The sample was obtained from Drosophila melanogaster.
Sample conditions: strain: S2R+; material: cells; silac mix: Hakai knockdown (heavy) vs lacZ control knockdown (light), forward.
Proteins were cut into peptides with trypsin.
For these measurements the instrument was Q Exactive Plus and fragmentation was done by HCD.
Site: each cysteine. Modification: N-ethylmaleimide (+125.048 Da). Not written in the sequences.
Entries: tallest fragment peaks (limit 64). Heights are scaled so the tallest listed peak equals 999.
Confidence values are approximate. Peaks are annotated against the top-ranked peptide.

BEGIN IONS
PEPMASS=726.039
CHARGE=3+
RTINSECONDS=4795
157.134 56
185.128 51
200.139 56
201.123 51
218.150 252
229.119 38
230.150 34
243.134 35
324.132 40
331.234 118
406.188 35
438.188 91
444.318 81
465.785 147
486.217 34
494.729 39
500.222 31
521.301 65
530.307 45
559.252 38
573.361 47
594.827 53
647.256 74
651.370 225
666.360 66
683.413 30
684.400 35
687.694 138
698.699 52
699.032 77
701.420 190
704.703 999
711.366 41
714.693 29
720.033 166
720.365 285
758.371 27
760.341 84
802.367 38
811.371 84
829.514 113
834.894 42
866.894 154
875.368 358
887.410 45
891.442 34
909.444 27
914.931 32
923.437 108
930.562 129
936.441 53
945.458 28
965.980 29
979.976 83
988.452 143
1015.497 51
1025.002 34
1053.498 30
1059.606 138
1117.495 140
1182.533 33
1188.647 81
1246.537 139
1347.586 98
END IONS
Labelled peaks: y2 218.150; y3 331.234; y4 444.318; y5 573.361; y6 701.420; y7 829.514; y8 930.562; y8^2+ 465.785; y9 1059.606; y9^2+ 530.307; y10 1188.647; y10^2+ 594.827; y11^2+ 651.370; y17^3+ 687.694; b4 500.222; b5 647.256; b5^2+ 324.132; b6 760.341; b7 875.368; b7^2+ 438.188; b8 988.452; b8^2+ 494.729; b9 1117.495; b9^2+ 559.252; b10 1246.537; b11 1347.586; b13^2+ 802.367; b14^2+ 866.894; b15^2+ 923.437; b16^2+ 979.976; b17^2+ 1015.497; y2-18 200.139; y2-17 201.123; y6-18 683.413; y6-17 684.400; y9-18^2+ 521.301; b7-64 811.371; b8-17^2+ 486.217; b9-64 1053.498; b10-64 1182.533; b15-17^2+ 914.931; prec-64^3+ 704.703; prec-18^3+ 720.033; prec-17^3+ 720.365; LA-28 internal 157.134; LA internal 185.128; LD internal 229.119; TK internal 230.150; LE internal 243.134
Sequence: DRNNM(+15.99)LDLEETKQEILAK
Reliability: 0.98
Alternatives: none in contention
Molecular formula: C90H154N26O34S
Calculated mass: 2175.0841 Da
Matched intensity: 90%
From protein: Nuclear autoantigenic sperm protein homolog (Nasp, Q9I7K6)
Location: 373-390
Protein's organism: Drosophila melanogaster
Measured neutral mass: 2175.095 Da
Order taken from the database: R2-N4